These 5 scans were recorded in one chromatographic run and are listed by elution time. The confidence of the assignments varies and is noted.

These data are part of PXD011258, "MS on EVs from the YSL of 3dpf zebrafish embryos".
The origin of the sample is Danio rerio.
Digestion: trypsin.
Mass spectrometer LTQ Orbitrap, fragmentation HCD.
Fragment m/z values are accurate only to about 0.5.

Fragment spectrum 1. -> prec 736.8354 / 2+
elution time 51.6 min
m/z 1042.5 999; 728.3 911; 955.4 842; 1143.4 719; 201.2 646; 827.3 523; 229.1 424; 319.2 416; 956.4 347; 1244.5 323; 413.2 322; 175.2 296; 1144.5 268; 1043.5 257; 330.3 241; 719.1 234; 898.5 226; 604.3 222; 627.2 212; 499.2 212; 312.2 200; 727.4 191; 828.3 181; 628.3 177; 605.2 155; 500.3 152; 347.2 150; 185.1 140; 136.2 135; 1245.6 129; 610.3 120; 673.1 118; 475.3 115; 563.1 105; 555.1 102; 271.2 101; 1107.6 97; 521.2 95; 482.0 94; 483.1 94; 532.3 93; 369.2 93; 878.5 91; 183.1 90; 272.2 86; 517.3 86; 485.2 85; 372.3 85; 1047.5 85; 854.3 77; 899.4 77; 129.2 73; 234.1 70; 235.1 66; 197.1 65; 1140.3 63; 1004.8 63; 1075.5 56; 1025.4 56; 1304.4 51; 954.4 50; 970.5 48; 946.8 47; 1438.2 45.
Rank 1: DLTTSGAVTQ[Deamidated]C[Carbamidomethyl]YR
Confidence: weak
Explained peaks:
m/z 1042.5: y9
m/z 955.4: y8
m/z 1143.4: y10
m/z 201.2: a2
m/z 827.3: y6
m/z 229.1: b2
m/z 956.4: y8 13C
m/z 1244.5: y11
m/z 413.2: b4-H2O
m/z 175.2: y1
m/z 1144.5: y10 13C
m/z 1043.5: y9 13C
m/z 330.3: b3
m/z 898.5: y7
m/z 627.2: y4
m/z 312.2: b3-H2O
m/z 727.4: b8-H2O
m/z 136.2: imm Y
m/z 1245.6: y11 13C
m/z 610.3: y4-NH3
m/z 899.4: y7 13C
m/z 1025.4: y9-NH3

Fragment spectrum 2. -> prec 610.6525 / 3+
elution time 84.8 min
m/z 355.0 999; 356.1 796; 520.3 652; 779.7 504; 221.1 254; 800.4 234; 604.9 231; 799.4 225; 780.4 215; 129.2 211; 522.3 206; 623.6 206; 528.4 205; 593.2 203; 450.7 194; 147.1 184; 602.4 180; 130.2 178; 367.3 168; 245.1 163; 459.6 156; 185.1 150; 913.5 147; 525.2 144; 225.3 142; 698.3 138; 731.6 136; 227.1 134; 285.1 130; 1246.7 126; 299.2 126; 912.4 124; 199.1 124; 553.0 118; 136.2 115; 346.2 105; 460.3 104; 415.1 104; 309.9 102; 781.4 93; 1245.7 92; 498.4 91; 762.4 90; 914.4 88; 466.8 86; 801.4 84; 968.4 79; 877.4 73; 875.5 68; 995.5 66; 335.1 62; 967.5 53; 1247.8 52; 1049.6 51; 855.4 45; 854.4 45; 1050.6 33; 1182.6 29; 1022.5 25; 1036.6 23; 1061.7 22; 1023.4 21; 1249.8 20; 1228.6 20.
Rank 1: [Acetyl]-DDPSKPVHLTAFLGYK
Confidence: strong
Bond coverage: 10 of 15
Explained peaks:
m/z 520.3: y14^3
m/z 779.7: y14^2
m/z 604.9: prec-H2O^3
m/z 799.4: y7
m/z 623.6: y11^2
m/z 147.1: y1
m/z 602.4: b11^2
m/z 367.3: y3
m/z 245.1: a2
m/z 459.6: b8^2
m/z 525.2: y9^2
m/z 698.3: y6
m/z 912.4: y8
m/z 136.2: imm Y
m/z 309.9: y2
m/z 1245.7: y11
m/z 1049.6: y9
m/z 1050.6: y9 13C

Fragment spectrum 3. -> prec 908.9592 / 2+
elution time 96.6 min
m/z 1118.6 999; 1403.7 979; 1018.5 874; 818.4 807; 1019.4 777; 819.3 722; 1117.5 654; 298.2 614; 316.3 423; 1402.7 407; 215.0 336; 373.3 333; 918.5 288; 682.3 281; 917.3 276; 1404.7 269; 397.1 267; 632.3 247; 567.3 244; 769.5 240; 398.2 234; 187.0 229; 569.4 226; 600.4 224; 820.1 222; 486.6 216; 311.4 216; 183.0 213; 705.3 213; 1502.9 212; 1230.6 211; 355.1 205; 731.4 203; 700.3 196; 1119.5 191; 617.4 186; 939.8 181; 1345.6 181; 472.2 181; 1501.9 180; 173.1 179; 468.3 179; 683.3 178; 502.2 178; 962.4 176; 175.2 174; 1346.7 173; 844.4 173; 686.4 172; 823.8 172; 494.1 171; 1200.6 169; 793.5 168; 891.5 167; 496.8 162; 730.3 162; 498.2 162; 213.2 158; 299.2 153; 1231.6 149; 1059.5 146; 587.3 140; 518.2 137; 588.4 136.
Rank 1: DVTVGDIVTVGEC[Carbamidomethyl]RPLS
Confidence: very strong
Bond coverage: 8 of 16; Specificity: one end was not made by the enzyme
Explained peaks:
m/z 1018.5: y9
m/z 818.4: y7
m/z 1117.5: y10
m/z 298.2: b3-H2O or y3-H2O
m/z 316.3: y3 or b3
m/z 1402.7: y13
m/z 215.0: b2
m/z 682.3: b7-H2O
m/z 917.3: y8
m/z 397.1: b4-H2O
m/z 632.3: y5
m/z 187.0: a2
m/z 569.4: b6-H2O
m/z 1230.6: y11
m/z 700.3: b7
m/z 1345.6: y12 or b13
m/z 472.2: b5 or y4
m/z 1501.9: y14 or b14
m/z 1231.6: y11 13C
m/z 587.3: b6

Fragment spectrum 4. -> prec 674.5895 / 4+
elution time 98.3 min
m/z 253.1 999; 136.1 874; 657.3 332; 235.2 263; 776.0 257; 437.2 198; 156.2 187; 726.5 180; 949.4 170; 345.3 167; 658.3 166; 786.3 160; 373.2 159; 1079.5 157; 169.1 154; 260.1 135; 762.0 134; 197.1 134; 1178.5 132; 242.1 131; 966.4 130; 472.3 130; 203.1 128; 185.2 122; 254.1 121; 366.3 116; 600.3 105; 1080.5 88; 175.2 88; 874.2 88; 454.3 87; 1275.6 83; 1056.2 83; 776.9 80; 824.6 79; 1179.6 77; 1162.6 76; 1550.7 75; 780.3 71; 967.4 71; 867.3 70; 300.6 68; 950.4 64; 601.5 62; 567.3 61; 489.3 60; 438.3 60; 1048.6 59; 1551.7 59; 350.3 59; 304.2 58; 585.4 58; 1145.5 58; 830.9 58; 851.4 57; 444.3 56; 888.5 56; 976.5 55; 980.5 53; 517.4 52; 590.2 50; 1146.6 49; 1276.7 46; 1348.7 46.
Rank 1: TTGIVLDAGDGVTHNVPVYEGYALPH
Confidence: very strong
Bond coverage: 16 of 25; Specificity: one end was not made by the enzyme
Explained peaks:
m/z 253.1: y2
m/z 136.1: imm Y
m/z 657.3: y6
m/z 235.2: y2-H2O
m/z 776.0: b16^2
m/z 437.2: y4
m/z 156.2: y1
m/z 726.5: b15^2
m/z 949.4: y8
m/z 345.3: a4
m/z 658.3: y6 13C
m/z 786.3: y7
m/z 373.2: b4
m/z 260.1: b3
m/z 242.1: b3-H2O
m/z 472.3: b5
m/z 203.1: b2
m/z 185.2: b2-H2O
m/z 366.3: y3
m/z 600.3: y5
m/z 175.2: a2
m/z 874.2: b18^2
m/z 454.3: b5-H2O
m/z 1056.2: y20^2
m/z 824.6: b17^2
m/z 1162.6: y22^2
m/z 1550.7: b16
m/z 300.6: y5^2
m/z 950.4: y8 13C
m/z 567.3: b6-H2O
m/z 438.3: y4 13C
m/z 1551.7: b16 13C
m/z 585.4: b6
m/z 1145.5: y10
m/z 444.3: a5
m/z 1146.6: y10 13C

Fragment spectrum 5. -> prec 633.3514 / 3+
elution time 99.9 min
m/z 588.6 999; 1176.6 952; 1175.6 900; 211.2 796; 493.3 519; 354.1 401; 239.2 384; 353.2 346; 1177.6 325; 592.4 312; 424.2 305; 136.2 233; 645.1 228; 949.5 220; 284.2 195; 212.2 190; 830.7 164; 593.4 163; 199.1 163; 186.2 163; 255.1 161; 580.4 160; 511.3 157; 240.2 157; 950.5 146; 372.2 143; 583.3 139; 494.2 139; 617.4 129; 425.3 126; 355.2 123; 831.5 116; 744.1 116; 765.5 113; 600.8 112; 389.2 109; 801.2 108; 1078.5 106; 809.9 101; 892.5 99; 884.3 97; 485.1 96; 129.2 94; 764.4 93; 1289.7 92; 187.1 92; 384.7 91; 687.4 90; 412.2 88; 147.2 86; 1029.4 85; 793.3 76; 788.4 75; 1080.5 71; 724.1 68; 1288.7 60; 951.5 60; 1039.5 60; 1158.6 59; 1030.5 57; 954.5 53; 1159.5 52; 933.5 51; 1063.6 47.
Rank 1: [Delta:H(2)C(2)]-VLNASVIPEGQFIDNKK
Confidence: strong
Bond coverage: 12 of 16
Explained peaks:
m/z 588.6: y10^2
m/z 1175.6: y10
m/z 211.2: a2
m/z 493.3: b5-H2O
m/z 239.2: b2
m/z 353.2: b3
m/z 424.2: b4
m/z 645.1: y11^2
m/z 949.5: y8 or b9
m/z 830.7: y15^2
m/z 511.3: b5
m/z 372.2: y3-NH3
m/z 617.4: y5
m/z 389.2: y3
m/z 1078.5: y9
m/z 892.5: y7
m/z 764.4: y6
m/z 147.2: y1
m/z 1288.7: y11
m/z 1158.6: y10-NH3
m/z 1159.5: y10-NH3 13C